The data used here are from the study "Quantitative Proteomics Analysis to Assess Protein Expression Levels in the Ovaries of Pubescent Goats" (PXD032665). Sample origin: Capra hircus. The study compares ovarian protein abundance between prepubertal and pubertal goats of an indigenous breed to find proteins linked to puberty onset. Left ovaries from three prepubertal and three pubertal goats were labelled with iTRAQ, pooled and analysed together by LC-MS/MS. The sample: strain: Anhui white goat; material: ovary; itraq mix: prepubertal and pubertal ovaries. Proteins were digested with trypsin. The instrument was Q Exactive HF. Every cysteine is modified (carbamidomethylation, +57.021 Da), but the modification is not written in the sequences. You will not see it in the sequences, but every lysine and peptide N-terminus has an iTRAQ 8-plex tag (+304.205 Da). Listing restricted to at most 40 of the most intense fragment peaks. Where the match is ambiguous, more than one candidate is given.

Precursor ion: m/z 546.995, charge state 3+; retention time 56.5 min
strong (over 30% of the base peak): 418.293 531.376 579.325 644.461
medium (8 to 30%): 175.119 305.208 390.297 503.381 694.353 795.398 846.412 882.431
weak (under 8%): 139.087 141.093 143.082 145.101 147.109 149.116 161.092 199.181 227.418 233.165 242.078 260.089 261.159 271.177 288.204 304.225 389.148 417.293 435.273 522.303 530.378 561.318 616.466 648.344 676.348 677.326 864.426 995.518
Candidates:
  LILISTN(deam)GSFIR	99%
Modified residues: deamidation on N7 | Matched intensity: 82% | Cleavages seen: 11 of 11 | Neutral mass: 1637.963 Da | Order taken from the database: none
Identified fragments: y1 175.119; int FI-CO 233.165; int N(deam)GS-H2O 242.078; int N(deam)GS 260.089; int FI 261.159; y2-NH3 271.177; y2 288.204; a1 390.297; b1 418.293; y3 435.273; a2 503.381; y4 522.303; b2 531.376; y5-H2O 561.318; y5 579.325; a3 616.466; b3 644.461; y6-H2O 676.348; y6-NH3 677.326; y6 694.353; y7 795.398; y8-H2O 864.426; y8 882.431; y9 995.518